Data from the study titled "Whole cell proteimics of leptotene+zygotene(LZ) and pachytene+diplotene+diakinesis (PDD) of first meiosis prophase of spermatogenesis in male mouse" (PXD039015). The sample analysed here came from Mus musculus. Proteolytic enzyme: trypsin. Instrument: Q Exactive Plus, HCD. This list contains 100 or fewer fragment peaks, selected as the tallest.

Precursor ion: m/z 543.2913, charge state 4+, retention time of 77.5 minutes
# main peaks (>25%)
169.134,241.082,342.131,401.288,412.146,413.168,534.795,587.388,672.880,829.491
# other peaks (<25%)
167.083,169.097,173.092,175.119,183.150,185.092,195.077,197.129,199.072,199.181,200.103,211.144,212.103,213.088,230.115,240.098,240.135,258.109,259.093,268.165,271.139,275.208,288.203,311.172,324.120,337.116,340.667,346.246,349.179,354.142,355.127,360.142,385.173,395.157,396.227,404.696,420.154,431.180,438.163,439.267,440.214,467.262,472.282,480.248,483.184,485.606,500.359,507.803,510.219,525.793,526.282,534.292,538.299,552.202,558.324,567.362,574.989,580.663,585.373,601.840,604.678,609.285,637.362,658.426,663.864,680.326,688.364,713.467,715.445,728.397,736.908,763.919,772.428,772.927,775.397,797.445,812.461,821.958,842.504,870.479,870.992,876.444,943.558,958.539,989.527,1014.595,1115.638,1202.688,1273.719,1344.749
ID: [+42.0106]-SETAPVAQAASTATEKPAAAKK
P(correct): 0.99
Mods: acetylation on the N-terminus | Chemical formula: C92H156N26O34 | Theoretical neutral mass: 2169.1277 Da | Matched intensity: 41% | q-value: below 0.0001 | Organism: Mus musculus | Order not fixed by the main ion series: S1-E2, P17-A19
Assignments:
b3-H2O 342.131
b2-H2O 241.082
b4-H2O 413.168
y14 2+ 672.880
y18 3+ 580.663
y12 2+ 601.840
y13 2+ 637.362
y16 2+ 13C 772.927
y6 585.373
y16 2+ 772.428
internal APV 268.165
internal AAS 230.115
y9 943.558
b6-H2O 609.285
internal AAS-H2O 212.103
internal PVAQA 467.262
y15 2+ 736.908
internal PVAQ 396.227
internal PAAAK 439.267
b3 360.142
y15-NH3 2+ 728.397
y9 2+ 472.282
y7 713.467
y17 2+ 821.958
y11 1115.638
y18 2+ 870.479
internal PAA 240.135
y8 842.504
y10 1014.595
b4 431.180
y11 2+ 558.324
y12 1202.688
y2 275.208
y10 2+ 507.803
b5-H2O 510.219
y3 346.246
internal AQA 271.139
y14-H2O 2+ 663.864
b2 259.093
y16-NH3 2+ 763.919
internal PAAA 311.172
y14 1344.749
internal PVAQAA 538.299
y13 1273.719
b7-H2O 680.326